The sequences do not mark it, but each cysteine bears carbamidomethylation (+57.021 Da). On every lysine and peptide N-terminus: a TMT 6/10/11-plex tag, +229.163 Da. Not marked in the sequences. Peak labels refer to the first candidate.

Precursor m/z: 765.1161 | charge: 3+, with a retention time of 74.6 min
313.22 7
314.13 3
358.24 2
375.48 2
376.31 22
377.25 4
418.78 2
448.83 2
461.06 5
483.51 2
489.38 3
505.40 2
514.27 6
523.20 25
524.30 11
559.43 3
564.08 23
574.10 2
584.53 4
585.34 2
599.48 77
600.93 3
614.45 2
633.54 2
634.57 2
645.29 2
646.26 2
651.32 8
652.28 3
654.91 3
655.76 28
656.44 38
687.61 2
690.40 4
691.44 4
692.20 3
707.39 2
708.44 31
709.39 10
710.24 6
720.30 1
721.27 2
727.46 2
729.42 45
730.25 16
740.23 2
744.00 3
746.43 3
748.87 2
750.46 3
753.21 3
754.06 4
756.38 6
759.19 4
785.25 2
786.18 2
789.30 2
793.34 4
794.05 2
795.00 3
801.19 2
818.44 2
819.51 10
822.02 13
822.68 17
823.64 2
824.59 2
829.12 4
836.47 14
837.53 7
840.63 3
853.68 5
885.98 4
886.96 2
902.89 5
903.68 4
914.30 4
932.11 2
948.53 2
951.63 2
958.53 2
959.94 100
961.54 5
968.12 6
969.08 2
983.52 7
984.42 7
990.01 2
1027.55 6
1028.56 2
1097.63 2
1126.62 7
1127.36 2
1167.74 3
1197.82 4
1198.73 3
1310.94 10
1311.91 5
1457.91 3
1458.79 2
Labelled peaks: 376.31 y1 +K, 523.20 y2 +F, 651.32 y3 +Q, 708.44 y4 +G, 836.47 y5 +Q, 983.52 y6 +F, 1167.74 y8 +AL, 584.53 y8^2, 1027.55 b7, 1126.62 b8 +V, 564.08 b8^2, 1197.82 b9 +A, 599.48 b9^2, 1310.94 b10 +L, 655.76 b10^2, 1457.91 b11 +F, 729.42 b11^2, 822.02 b13^2 +QG, 885.98 b14^2 +Q, 959.94 b15^2 +F, 819.51 y5-17, 377.25 y1 M+1, 524.30 y2 M+1, 652.28 y3 M+1, 709.39 y4 M+1, 837.53 y5 M+1, 1028.56 b7 M+1, 1198.73 b9 M+1, 1311.91 b10 M+1, 1458.79 b11 M+1
Match: QLNESIIVALFQGQFK (0.99)
Calculated monoisotopic mass: 2292.3247 Da; Explained intensity: 65%; Bond coverage: 9 of 15; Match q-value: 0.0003; Protein match: Ubiquitin carboxyl-terminal hydrolase 8 (USP8, P40818); Position in protein: 916-931; Order taken from the database: Q1-I7

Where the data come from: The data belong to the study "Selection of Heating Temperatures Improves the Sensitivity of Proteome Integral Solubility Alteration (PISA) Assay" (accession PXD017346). Sample organism: Homo sapiens. Lysates reduced (TCEP), alkylated (iodoacetamide), SP3 on-bead Lys-C/trypsin digestion, TMT labelling, pooling, high-pH reversed-phase fractionation into 24 fractions; LC-MS/MS with FAIMS on Orbitrap Fusion. Conditions of this sample: material: cell line lysate. Enzymatic digestion was performed using trypsin. MS instrument: Orbitrap Fusion | fragmentation: CID. MS2 resolution: low (0.5 m/z tolerance).